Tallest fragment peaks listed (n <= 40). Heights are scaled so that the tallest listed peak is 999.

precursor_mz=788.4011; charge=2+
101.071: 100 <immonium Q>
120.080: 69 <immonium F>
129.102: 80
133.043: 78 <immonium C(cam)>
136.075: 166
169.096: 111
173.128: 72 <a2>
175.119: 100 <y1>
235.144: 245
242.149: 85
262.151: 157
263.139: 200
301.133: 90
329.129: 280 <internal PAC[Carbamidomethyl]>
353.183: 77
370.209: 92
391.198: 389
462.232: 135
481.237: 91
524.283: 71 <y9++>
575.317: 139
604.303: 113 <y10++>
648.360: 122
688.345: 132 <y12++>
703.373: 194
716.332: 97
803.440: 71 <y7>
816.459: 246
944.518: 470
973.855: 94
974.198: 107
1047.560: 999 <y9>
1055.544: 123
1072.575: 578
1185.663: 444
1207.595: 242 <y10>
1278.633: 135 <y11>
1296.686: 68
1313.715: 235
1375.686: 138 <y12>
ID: SLPAC[Carbamidomethyl]PFNAQTLTR
Reliability: highly likely, 90%
Monoisotopic mass: 1574.7875 Da
Intensity explained: 35%
Bond coverage: 6 of 13
Organism: Toxoplasma gondii
Observed mass: 1574.788 Da

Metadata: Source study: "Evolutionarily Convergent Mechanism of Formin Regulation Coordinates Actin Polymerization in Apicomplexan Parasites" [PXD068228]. The biological material was derived from Toxoplasma gondii ME49. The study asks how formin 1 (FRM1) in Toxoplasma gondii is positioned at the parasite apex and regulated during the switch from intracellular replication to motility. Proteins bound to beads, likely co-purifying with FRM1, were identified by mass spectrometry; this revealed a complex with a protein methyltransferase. Digestion protease: trypsin. The instrument was Orbitrap Eclipse.